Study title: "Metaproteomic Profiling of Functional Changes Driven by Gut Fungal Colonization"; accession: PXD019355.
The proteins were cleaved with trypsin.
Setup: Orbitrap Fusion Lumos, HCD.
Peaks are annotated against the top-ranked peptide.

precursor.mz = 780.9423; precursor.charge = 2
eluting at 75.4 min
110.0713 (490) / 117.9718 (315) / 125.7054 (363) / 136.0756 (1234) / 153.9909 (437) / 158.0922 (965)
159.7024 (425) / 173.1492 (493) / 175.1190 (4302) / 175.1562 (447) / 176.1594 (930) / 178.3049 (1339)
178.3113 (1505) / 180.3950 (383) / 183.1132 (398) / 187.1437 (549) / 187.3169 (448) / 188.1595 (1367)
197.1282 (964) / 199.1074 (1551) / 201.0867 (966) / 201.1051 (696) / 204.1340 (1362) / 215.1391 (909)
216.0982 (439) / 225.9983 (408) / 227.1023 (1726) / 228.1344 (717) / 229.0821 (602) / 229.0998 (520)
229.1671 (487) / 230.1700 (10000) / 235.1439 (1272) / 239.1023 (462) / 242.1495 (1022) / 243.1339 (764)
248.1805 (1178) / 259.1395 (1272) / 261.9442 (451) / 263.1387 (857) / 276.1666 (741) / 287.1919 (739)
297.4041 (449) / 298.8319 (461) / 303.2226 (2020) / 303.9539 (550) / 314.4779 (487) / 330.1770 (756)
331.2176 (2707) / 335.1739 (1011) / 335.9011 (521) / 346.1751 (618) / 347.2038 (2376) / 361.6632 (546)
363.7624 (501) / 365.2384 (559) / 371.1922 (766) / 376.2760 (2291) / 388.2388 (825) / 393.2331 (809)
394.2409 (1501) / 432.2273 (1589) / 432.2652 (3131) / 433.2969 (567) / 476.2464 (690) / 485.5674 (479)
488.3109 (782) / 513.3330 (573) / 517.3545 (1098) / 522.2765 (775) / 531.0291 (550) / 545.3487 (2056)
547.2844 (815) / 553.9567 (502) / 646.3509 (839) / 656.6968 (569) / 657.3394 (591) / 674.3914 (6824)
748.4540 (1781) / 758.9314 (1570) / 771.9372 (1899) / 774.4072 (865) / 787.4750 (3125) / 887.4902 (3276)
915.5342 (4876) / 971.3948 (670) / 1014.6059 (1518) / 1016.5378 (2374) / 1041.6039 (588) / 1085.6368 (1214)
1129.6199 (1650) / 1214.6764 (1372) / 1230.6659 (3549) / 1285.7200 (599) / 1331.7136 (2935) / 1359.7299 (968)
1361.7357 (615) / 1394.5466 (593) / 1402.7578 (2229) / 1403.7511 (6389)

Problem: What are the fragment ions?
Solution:
m/z 175.1190: y1
m/z 276.1666: y2
m/z 347.2038: y3
m/z 476.2464: y4
m/z 547.2844: y5
m/z 646.3509: y6
m/z 774.4072: y7
m/z 887.4902: y8
m/z 1016.5378: y9
m/z 1129.6199: y10
m/z 1230.6659: y11
m/z 331.2176: b1
m/z 432.2652: b2
m/z 545.3487: b3
m/z 674.3914: b4
m/z 787.4750: b5
m/z 915.5342: b6
m/z 1014.6059: b7
m/z 1085.6368: b8
m/z 1214.6764: b9
m/z 1285.7200: b10
m/z 158.0922: y1-NH3
m/z 259.1395: y2-NH3
m/z 330.1770: y3-NH3
m/z 303.2226: a1
m/z 517.3545: a3
m/z 771.9372: prec-H2O 2+
m/z 187.1437: int(TI-CO)
m/z 197.1282: int(TI-H2O)
m/z 201.0867: int(AE)
m/z 215.1391: int(TI)
m/z 228.1344: int(QV)
m/z 242.1495: int(LQ)
m/z 243.1339: int(IE)
m/z 371.1922: int(ELQ)
m/z 230.1700: intact tag

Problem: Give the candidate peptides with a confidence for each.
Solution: [+229.1629]-TTIELQVAEATR [near certain, 99%]

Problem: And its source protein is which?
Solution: Polymeric immunoglobulin receptor (Pigr, O70570), residues 450 to 461.

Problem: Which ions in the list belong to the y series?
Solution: y1, y2, y3, y4, y5, y6, y7, y8, y9, y10 and y11.

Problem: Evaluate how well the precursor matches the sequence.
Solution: m/z calculated: 780.9434. Resulting error: -1.4 ppm.